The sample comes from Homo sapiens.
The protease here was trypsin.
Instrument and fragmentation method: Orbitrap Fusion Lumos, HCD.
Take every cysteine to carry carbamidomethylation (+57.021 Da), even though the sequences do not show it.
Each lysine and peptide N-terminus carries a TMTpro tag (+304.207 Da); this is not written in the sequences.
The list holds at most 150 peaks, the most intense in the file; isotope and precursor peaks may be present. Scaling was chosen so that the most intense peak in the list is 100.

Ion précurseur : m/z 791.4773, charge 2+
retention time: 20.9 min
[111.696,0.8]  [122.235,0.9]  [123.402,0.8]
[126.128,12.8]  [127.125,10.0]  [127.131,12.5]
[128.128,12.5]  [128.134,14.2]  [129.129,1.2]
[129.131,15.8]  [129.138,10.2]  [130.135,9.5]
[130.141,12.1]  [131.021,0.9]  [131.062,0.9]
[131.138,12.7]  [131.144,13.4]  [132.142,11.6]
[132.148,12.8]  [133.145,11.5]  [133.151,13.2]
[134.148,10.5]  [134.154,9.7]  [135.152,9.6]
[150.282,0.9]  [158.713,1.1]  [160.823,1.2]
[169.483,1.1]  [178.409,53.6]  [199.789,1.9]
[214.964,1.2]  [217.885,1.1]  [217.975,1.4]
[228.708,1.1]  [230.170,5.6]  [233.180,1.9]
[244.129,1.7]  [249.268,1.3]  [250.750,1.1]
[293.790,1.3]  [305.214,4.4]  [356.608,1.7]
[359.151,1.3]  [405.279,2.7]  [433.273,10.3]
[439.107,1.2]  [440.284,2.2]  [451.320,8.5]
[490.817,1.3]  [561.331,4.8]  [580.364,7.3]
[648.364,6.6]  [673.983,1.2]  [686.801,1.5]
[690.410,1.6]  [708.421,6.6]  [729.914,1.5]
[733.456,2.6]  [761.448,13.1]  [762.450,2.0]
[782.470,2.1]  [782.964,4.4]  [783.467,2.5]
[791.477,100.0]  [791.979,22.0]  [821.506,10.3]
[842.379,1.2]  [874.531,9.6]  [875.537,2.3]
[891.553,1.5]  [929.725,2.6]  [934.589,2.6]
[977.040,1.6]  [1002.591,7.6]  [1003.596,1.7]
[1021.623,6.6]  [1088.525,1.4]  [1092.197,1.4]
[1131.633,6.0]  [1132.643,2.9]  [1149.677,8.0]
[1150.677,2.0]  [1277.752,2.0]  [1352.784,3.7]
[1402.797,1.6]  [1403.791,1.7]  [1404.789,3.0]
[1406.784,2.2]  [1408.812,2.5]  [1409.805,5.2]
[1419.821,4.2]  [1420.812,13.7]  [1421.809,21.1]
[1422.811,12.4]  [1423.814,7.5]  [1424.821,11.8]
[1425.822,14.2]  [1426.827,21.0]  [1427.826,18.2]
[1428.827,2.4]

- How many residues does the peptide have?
  Number of residues: 8.

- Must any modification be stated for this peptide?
  No, nothing to report.

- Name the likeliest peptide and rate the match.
  QQSLLQEK
Certainty: 0.99
Alternatives: none in contention

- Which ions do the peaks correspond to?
  451.320 -> y1; 580.364 -> y2; 708.421 -> y3; 821.506 -> y4; 934.589 -> y5; 1021.623 -> y6; 1149.677 -> y7; 433.273 -> b1; 561.331 -> b2; 648.364 -> b3; 761.448 -> b4; 874.531 -> b5; 1002.591 -> b6; 1131.633 -> b7; 690.410 -> y3-18; 405.279 -> a1; 733.456 -> a4; 782.470 -> prec-18^2+; 782.964 -> prec-17^2+; 791.477 -> prec^2+; 305.214 -> whole tag; 126.128 -> reporter; 127.125 -> reporter; 127.131 -> reporter; 128.128 -> reporter; 128.134 -> reporter; 129.129 -> reporter; 129.131 -> reporter; 129.138 -> reporter; 130.135 -> reporter; 130.141 -> reporter; 131.138 -> reporter; 131.144 -> reporter; 132.142 -> reporter; 132.148 -> reporter; 133.145 -> reporter; 133.151 -> reporter; 134.148 -> reporter; 134.154 -> reporter; 135.152 -> reporter; 762.450 -> b4 13C; 783.467 -> prec-17^2+ 13C; 791.979 -> prec^2+ 13C; 875.537 -> b5 13C; 1003.596 -> b6 13C; 1132.643 -> b7 13C; 1150.677 -> y7 13C

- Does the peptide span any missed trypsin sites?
  No missed cleavages.